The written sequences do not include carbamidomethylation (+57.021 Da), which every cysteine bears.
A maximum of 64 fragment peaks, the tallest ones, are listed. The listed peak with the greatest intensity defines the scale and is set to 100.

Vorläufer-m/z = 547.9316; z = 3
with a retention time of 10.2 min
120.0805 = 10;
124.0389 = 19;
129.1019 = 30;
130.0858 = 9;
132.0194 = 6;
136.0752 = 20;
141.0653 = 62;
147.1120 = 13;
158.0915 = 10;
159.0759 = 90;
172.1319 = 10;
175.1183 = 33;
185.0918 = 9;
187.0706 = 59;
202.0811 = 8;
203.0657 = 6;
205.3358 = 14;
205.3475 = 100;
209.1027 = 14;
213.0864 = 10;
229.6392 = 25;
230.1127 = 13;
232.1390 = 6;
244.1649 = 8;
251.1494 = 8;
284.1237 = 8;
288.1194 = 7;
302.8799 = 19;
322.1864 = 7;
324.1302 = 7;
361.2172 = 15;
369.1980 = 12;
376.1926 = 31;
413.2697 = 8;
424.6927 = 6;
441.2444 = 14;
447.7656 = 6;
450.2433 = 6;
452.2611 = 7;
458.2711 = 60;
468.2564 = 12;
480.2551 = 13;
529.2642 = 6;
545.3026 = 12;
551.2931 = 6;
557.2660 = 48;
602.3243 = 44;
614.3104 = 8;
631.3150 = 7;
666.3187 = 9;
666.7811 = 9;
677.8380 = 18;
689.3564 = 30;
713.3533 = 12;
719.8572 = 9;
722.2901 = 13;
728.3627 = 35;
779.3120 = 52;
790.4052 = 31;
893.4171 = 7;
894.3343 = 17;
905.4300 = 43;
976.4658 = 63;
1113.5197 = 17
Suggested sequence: GETGALHAN[+0.9840]TSGSPSVR
Match probability: 0.99
Mods: deamidation on N9
Elemental formula: C66H108N22O27
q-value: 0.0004
Protein match: Ubiquinone biosynthesis O-methyltransferase, mitochondrial (Coq3, Q8BMS4)
Measured neutral mass: 1640.773 Da
Residues the ladder does not order: G1-E2, G4-L6, S15-V16
Fragment annotation: {"158.0915": "y(1)-NH3+", "159.0759": "a(2)+", "175.1183": "y(1)+", "185.0918": "SP internal", "187.0706": "b(2)+", "209.1027": "HA internal", "229.6392": "y(4)++", "230.1127": "TGA internal", "251.1494": "LH internal", "288.1194": "b(3)+", "322.1864": "ALH internal", "324.1302": "HAN[+0.9840] internal", "361.2172": "y(3)+", "441.2444": "y(4)-NH3+", "458.2711": "y(4)+", "529.2642": "b(6)+", "545.3026": "y(5)+", "557.2660": "y(11)++", "602.3243": "y(6)+", "666.3187": "b(7)+", "677.8380": "y(14)++", "689.3564": "y(7)+", "728.3627": "y(15)++", "790.4052": "y(8)+", "905.4300": "y(9)+", "976.4658": "y(10)+", "1113.5197": "y(11)+"}

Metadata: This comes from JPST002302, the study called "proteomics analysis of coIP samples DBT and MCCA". The analysed material came from Mus musculus. Experimental condition: treatment: anti-MCCA antibody pull-down. The peptides result from digestion with trypsin. Fragment spectra were generated by HCD and measured on Q Exactive.